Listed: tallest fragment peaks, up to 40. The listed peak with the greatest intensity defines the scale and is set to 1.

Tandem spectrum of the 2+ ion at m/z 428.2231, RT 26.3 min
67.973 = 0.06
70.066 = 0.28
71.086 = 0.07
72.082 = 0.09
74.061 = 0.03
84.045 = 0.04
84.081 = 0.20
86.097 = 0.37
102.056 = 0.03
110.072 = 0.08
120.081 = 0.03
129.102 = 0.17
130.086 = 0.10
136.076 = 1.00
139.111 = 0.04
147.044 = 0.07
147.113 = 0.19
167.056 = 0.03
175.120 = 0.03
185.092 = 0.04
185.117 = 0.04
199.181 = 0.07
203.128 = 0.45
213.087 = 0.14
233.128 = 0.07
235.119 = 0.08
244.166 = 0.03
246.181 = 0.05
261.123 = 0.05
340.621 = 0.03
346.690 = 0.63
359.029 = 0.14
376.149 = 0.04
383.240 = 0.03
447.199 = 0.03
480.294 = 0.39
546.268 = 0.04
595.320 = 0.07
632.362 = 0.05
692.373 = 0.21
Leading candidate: YPDPHVK
Probability: 0.99
Mods: none; Calculated mass: 854.4287 Da; Precursor error: +3.5 ppm; Backbone bonds with an ion: 6 of 6; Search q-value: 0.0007
Fragment assignments: y1 147.11, y2 246.18, y3 383.24, y4 480.29, y5 595.32, y6 692.37, y6^2 346.69, b2 261.12, b3 376.15, y1-H2O 129.10, y1-NH3 130.09, a2 233.13, internal-PD-CO 185.09, internal-PD 213.09, internal-PH 235.12, internal-PDPH 447.20, internal-PDPHV 546.27, immonium P 70.07, immonium V 72.08, immonium K-NH3 84.08, immonium H 110.07, immonium Y 136.08

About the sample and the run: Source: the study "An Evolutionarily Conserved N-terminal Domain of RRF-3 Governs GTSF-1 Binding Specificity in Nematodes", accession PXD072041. Organisms in this study: Caenorhabditis briggsae and Pristionchus pacificus. Sample conditions: material: whole animals (gravid adults); genotype: wild type; treatment: IgG control (rabbit IgG); time: adult; extract: immunoprecipitation. The digest was prepared with trypsin. Fragmentation by HCD; spectra measured on Q Exactive Plus.